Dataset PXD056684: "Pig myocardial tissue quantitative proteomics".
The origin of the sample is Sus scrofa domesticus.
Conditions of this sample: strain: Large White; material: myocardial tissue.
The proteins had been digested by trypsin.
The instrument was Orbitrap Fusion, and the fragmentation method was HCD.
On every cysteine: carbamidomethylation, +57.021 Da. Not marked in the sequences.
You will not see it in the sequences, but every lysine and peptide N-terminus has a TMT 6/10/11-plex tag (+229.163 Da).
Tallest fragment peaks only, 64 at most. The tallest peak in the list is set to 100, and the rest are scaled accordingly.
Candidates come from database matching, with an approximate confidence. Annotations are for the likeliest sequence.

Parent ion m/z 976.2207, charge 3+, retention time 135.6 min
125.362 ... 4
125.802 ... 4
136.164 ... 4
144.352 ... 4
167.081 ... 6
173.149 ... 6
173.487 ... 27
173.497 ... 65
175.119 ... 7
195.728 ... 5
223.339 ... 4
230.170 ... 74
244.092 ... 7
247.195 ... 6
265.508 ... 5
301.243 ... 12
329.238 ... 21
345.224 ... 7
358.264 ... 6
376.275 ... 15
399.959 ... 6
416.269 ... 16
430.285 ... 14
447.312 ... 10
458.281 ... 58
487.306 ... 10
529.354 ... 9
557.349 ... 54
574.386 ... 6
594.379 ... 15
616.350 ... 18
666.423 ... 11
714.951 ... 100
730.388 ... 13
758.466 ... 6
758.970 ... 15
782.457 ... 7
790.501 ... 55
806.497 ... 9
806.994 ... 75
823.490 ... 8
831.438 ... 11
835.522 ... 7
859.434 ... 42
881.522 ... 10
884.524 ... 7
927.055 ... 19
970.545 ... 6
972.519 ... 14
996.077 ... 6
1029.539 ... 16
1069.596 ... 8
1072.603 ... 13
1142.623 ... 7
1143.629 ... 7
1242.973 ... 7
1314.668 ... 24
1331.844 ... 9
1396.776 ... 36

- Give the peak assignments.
    376.275 y1
  447.312 y2
  594.379 y3
  790.501 y5
  574.386 y6(2+)
  1331.844 y8
  666.423 y8(2+)
  714.951 y9(2+)
  758.466 y10(2+)
  806.994 y11(2+)
  329.238 b1
  416.269 b2
  487.306 b3
  616.350 b4
  730.388 b5
  859.434 b6
  972.519 b7
  1029.539 b8
  1142.623 b9
  1314.668 b11
  358.264 y1-H2O
  430.285 y2-NH3
  301.243 a1
  831.438 a6
  970.545 p-NH3(3+)
  244.092 internal EN
  823.490 internal PSPPSK
  835.522 internal PPSKPV
  230.170 whole tag
  1143.629 b9 13C

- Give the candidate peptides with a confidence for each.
  1) VSAENEIGIGDPSPPSKPVFAK - 0.99